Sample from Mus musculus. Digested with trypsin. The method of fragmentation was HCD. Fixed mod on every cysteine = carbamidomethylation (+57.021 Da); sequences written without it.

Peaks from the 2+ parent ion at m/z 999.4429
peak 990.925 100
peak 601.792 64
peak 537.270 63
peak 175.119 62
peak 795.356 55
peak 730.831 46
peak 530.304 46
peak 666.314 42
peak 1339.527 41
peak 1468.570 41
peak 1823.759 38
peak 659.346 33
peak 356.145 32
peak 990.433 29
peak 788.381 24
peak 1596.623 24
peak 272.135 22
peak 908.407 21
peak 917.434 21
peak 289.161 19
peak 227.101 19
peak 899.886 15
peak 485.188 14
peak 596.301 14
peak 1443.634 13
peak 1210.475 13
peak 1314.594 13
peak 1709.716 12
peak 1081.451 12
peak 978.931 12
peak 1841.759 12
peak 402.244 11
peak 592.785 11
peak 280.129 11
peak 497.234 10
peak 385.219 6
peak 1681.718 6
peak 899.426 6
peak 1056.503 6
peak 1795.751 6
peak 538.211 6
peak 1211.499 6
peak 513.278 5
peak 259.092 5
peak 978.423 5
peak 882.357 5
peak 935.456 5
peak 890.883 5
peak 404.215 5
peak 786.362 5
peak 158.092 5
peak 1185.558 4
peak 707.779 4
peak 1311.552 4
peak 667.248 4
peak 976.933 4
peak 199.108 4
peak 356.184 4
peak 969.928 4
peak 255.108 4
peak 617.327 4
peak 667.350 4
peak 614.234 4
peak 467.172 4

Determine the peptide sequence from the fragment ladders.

The 2+ precursor at m/z 999.4429 corresponds to a neutral mass of 1996.871 Da.

y series, reading in from the C-terminus, initial value water plus a proton (19.018):
y1 175.119: +156.101 = R
y2 289.161: +114.042 = N
y3 402.244: +113.083 = L/I
y4 530.304: +128.060 = Q
y5 659.346: +129.042 = E
y6 788.381: +129.035 = E
y7 917.434: +129.053 = E
The last y ion falls 1080.44 short of MH+, which corresponds to an unread stretch

b series, N-terminal end first, starting from the mass of a proton (1.007):
b? 280.129: +279.122 = an unread stretch
b? 538.211: +258.082 = tentatively E + E
b? 667.248: +129.037 = E
b? 1081.451: +414.203 = an unread stretch
b? 1210.475: +129.024 = E
b? 1339.527: +129.052 = E
b? 1468.570: +129.043 = E
b? 1596.623: +128.053 = Q
b? 1709.716: +113.093 = L/I
b? 1823.759: +114.043 = N
Subtracting water and the last b ion from MH+: 156.11 = R

From these steps alone: (279.122 Da)(258.082 Da)E(414.203 Da)EEEQLNR. Each L may be isoleucine.

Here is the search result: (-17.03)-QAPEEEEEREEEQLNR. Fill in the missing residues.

The gap of 279.122 is (-17.03)-QAP, calculated 279.122.
The gap of 258.082 is EE, calculated 258.085.
The gap of 414.203 is EER, calculated 414.186.
Total: 1996.861 Da calculated, 1996.871 Da from the precursor.

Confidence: secure
Fragment assignments: 175.119 y1, 289.161 y2, 402.244 y3, 530.304 y4, 659.346 y5, 788.381 y6, 917.434 y7, 537.270 y8^2, 601.792 y9^2, 666.314 y10^2, 730.831 y11^2, 795.356 y12^2, 908.407 y14^2, 280.129 b3, 538.211 b5, 667.248 b6, 1081.451 b9, 1210.475 b10, 1339.527 b11, 1468.570 b12, 1596.623 b13, 1709.716 b14, 1823.759 b15, 158.092 y1-NH3, 272.135 y2-NH3, 385.219 y3-NH3, 513.278 y4-NH3, 899.426 y7-H2O, 1056.503 y8-NH3, 1185.558 y9-NH3, 592.785 y9-H2O^2, 1314.594 y10-NH3, 1443.634 y11-NH3, 899.886 y14-NH3^2, 1681.718 a14, 1795.751 a15, 990.433 p-H2O^2, 990.925 p-NH3^2, 199.108 internal PE-CO, 227.101 internal PE, 259.092 internal EE, 356.145 internal PEE, 485.188 internal PEEE, 614.234 internal PEEEE